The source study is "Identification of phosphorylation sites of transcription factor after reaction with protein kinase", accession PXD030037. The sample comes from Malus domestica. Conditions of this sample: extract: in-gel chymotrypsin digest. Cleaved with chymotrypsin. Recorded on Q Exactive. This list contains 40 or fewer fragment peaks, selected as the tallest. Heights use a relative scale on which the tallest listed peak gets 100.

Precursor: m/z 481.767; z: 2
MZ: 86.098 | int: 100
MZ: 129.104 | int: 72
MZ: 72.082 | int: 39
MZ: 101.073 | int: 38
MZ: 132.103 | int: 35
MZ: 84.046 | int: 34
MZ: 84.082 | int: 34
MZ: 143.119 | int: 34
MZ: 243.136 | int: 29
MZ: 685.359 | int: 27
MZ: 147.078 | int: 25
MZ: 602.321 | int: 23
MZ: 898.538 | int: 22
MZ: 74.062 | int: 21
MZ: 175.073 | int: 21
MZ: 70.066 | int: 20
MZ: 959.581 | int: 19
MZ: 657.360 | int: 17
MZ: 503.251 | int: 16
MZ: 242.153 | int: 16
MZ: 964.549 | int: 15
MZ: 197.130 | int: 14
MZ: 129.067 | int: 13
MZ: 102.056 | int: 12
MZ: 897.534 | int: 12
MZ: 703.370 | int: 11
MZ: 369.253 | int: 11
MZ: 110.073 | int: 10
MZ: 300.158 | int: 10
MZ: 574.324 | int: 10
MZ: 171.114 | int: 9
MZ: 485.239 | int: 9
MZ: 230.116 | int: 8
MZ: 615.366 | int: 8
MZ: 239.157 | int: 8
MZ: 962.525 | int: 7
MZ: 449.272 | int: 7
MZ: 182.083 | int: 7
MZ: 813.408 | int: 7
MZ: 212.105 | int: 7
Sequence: SSAKEVTQL
Est. probability: 99%
Modified residues: none; Matched intensity: 62%; Species: Homo sapiens; Specificity: one end was not made by the enzyme
Fragment ions: 72.082 is imm. V, 74.062 is imm. T, 84.046 is imm. E-H2O, 84.082 is imm. K-NH3, 86.098 is imm. L/I, 101.073 is imm. Q, 102.056 is imm. E, 132.103 is y1, 147.078 is a2, 175.073 is b2, 212.105 is int(TQ-H2O), 230.116 is int(TQ), 242.153 is y2-H2O, 243.136 is y2-NH3, 485.239 is b5-H2O, 503.251 is b5, 574.324 is a6, 602.321 is b6, 685.359 is b7-H2O, 703.370 is b7, 962.525 is parent